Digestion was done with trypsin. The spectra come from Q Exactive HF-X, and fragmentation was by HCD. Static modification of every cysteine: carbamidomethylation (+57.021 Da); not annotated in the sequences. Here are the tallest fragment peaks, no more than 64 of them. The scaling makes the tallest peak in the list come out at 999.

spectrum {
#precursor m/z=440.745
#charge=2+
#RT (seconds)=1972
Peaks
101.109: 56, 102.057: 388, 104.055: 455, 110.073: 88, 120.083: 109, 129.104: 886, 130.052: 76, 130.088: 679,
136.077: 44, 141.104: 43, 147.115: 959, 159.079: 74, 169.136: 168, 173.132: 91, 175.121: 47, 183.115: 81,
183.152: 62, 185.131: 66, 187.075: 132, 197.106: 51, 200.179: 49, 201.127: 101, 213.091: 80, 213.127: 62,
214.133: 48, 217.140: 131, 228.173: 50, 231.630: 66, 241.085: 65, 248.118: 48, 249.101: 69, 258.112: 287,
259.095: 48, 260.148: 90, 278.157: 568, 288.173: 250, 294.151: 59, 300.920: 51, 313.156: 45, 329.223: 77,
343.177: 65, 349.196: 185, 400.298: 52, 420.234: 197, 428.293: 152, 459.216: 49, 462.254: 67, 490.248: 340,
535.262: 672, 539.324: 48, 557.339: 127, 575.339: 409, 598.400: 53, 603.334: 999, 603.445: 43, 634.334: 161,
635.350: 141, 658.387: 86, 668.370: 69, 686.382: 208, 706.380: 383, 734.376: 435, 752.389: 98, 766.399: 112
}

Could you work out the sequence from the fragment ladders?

The neutral mass calculated from the precursor m/z 440.745 and charge 2+ is 879.475 Da.

In the b series, reading runs from the N-terminus and begins at a proton (1.007):
b2 214.133: +213.126 = a gap (could be G + R, or N + V, in either order)
b3 343.177: +129.044 = E
b4 490.248: +147.071 = F
b5 603.334: +113.086 = L/I
b6 734.376: +131.042 = M
MH+ minus water minus the last b ion: 128.10 = K

Sequence with mass gaps: <gap 213.126>EFLMK. L stands for leucine or isoleucine, which have the same mass.

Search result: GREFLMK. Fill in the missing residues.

Gap 213.126 -> GR (213.123)
The whole peptide comes to 879.464 Da, against 879.475 measured.

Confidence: almost certain
Marked peaks: 101.11 = imm(K) | 102.06 = imm(E) | 104.06 = imm(M) | 120.08 = imm(F) | 129.10 = y1-18 | 130.09 = y1-17 | 147.12 = y1 | 197.11 = b2-17 | 214.13 = b2 | 260.15 = y2-18 | 278.16 = y2 | 343.18 = b3 | 462.25 = a4 | 490.25 = b4 | 575.34 = a5 | 603.33 = b5 | 706.38 = a6 | 734.38 = b6